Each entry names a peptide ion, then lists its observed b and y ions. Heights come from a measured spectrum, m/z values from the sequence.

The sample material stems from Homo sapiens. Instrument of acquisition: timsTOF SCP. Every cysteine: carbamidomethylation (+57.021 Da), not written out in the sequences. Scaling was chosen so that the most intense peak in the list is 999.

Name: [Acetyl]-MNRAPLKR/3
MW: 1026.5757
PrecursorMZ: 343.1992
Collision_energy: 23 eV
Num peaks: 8
257.179 908 y4²⁺
303.214 464 y2
416.298 919 y3
427.770 999 y7²⁺
444.202 686 b3
513.351 504 y4
515.240 444 b4
584.388 535 y5

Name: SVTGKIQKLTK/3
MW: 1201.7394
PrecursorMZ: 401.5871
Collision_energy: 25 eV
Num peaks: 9
248.160 473 y2
345.177 258 b4
361.245 175 y3
429.792 448 y7²⁺
458.303 317 y8²⁺
489.340 380 y4
508.827 999 y9²⁺
617.398 346 y5
730.482 419 y6

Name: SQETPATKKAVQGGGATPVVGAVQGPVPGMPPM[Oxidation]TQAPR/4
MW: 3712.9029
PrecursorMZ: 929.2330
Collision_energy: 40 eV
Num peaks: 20
272.172 927 y2
343.209 598 y3
446.188 649 b4
457.232 711 y8²⁺
471.267 288 y4
599.789 803 y11²⁺
715.326 391 b7
726.360 999 y14²⁺
756.394 443 b16²⁺
790.390 587 y15²⁺
806.918 587 b17²⁺
816.403 443 y7
855.444 402 b18²⁺
913.456 247 y8
954.513 525 b20²⁺
971.516 278 b9
983.024 443 b21²⁺
1068.076 360 b23²⁺
1132.106 505 b24²⁺
1198.571 402 y11

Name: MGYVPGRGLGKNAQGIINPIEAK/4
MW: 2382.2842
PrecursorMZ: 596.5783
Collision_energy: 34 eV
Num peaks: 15
218.150 336 y2
347.193 390 y3
352.133 336 b3
451.201 190 b4
460.277 278 y4
541.814 707 y10²⁺
557.329 999 y5
671.372 331 y6
784.456 190 y7
800.425 141 b16²⁺
811.965 58 y16²⁺
897.540 229 y8
954.562 244 y9
967.053 297 y19²⁺
1082.620 224 y10

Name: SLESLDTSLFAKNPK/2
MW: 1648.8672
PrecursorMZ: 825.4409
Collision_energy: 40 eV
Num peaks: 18
201.123 599 b2
244.166 908 y2
330.166 642 b3
358.208 642 y3
417.198 999 b4
486.303 569 y4
530.282 424 b5
557.341 424 y5
645.309 406 b6
704.409 630 y6
746.357 497 b7
817.493 436 y7
833.389 315 b8
904.525 54 y8
946.473 333 b9
1005.573 206 y9
1120.600 236 y10
1320.716 170 y12

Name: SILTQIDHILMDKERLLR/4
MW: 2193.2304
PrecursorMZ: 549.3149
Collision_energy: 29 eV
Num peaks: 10
407.767 986 y6²⁺
557.388 519 y4
643.884 480 y10²⁺
712.414 443 y11²⁺
769.927 746 y12²⁺
771.425 746 b7
814.526 455 y6
826.469 999 y13²⁺
890.499 835 y14²⁺
1060.593 557 y8

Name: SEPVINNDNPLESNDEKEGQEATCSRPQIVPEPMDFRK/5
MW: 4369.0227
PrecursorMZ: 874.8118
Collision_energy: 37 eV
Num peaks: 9
314.135 250 b3
397.205 999 y6²⁺
413.203 250 b4
450.282 773 y3
510.253 785 y8²⁺
565.309 951 y4
696.350 654 y5
983.443 844 b9
1019.498 535 y8